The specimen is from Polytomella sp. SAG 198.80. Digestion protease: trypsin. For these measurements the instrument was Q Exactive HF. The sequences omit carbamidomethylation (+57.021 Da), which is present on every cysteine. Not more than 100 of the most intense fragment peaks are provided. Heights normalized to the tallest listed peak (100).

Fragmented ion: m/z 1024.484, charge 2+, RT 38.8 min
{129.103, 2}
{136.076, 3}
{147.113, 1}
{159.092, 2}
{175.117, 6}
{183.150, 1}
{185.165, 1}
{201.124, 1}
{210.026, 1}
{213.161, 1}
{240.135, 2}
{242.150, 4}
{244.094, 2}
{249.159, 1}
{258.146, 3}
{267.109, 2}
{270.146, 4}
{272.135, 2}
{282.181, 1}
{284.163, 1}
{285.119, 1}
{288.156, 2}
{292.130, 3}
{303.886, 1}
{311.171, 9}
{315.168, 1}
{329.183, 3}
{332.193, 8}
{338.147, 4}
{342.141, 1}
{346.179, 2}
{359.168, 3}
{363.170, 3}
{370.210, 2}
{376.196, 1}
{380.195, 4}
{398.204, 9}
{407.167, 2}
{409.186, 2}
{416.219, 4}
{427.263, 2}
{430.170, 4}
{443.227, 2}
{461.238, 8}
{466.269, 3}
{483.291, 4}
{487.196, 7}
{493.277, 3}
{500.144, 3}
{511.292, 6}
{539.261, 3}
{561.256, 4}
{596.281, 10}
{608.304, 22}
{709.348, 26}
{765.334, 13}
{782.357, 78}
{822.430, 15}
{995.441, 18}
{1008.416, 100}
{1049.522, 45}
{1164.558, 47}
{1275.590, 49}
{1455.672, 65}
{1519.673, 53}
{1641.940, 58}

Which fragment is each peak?
  147.113 y1 +K
  332.193 y3 +GQ
  461.238 y4 +E
  608.304 y5 +F
  709.348 y6 +T
  822.430 y7 +L
  1519.673 y13
  242.150 b3 +AGL
  329.183 b4 +S
  416.219 b5 +S
  129.103 y1-H2O
  258.146 y2-NH3
  315.168 y3-NH3
  443.227 y4-H2O
  1049.522 y10-CH4SO
  1164.558 y11-CH4SO
  1455.672 y13-CH4SO
  311.171 b4-H2O
  398.204 b5-H2O
  511.292 b6-H2O
  270.146 int. LSS-H2O
  288.156 int. LSS
  136.076 imm Y

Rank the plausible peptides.
  AGLSSLYQDGSM[+15.9949]LTFEGQK 0.99

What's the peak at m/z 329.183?
Identity of m/z 329.183: b4 - the first 4 residues (AGLS), charge 1+.

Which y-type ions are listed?
y1, y3, y4, y5, y6, y7 and y13.

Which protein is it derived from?
NTF2-related export protein (PPAR00522_LOCUS16793, A0A7S0V9N3, Polytomella parva), residues 33 to 51.

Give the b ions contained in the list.
b3, b4 and b5.